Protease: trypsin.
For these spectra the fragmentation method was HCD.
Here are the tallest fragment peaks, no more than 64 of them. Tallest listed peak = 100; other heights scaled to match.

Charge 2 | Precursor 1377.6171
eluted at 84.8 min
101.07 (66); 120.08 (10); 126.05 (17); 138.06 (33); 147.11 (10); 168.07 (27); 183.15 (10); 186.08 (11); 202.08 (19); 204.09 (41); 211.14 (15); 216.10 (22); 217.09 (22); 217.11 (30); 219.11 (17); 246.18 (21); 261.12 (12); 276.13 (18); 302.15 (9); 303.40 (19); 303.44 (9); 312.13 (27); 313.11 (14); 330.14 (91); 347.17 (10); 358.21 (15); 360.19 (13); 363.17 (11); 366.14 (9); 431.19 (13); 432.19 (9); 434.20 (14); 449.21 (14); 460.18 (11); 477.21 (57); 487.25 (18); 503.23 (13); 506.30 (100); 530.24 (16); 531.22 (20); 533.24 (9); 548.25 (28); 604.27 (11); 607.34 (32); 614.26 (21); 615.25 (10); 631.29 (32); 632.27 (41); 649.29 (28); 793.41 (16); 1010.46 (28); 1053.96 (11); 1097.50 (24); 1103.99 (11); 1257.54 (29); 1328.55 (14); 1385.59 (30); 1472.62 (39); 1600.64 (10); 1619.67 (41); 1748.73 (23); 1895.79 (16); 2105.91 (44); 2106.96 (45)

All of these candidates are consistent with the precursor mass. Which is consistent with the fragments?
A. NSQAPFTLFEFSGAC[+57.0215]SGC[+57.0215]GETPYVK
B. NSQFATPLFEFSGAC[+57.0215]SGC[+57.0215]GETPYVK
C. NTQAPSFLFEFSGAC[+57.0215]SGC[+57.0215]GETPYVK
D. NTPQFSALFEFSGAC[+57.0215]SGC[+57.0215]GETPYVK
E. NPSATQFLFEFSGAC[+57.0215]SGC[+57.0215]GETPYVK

B
In terms of matched b and y ions, the counts are 16 for A, 21 for B, 15 for C, 15 for D and 14 for E.

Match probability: 99%
Peak annotations: 101.07 Imm-Q, 120.08 Imm-F, 147.11 y_1, 183.15 int PL-CO, 202.08 b_2, 211.14 int PL, 216.10 int SQ, 219.11 int FA, 246.18 y_2, 261.12 int PY, 276.13 int QF, 302.15 a_3, 312.13 b_3-H2O, 313.11 b_3-NH3, 330.14 b_3, 347.17 int QFA, 358.21 int PLF, 360.19 int PYV, 363.17 int SQF, 434.20 int SQFA, 449.21 a_4, 460.18 b_4-NH3, 477.21 b_4, 487.25 int PLFE, 506.30 y_4, 530.24 b_5-H2O, 531.22 b_5-NH3, 548.25 b_5, 607.34 y_5, 631.29 b_6-H2O, 632.27 b_6-NH3, 649.29 b_6, 793.41 y_7, 1010.46 y_9, 1097.50 y_10, 1103.99 y_20^2, 1257.54 y_11, 1328.55 y_12, 1385.59 y_13, 1472.62 y_14, 1619.67 y_15, 1748.73 y_16, 1895.79 y_17, 2105.91 y_19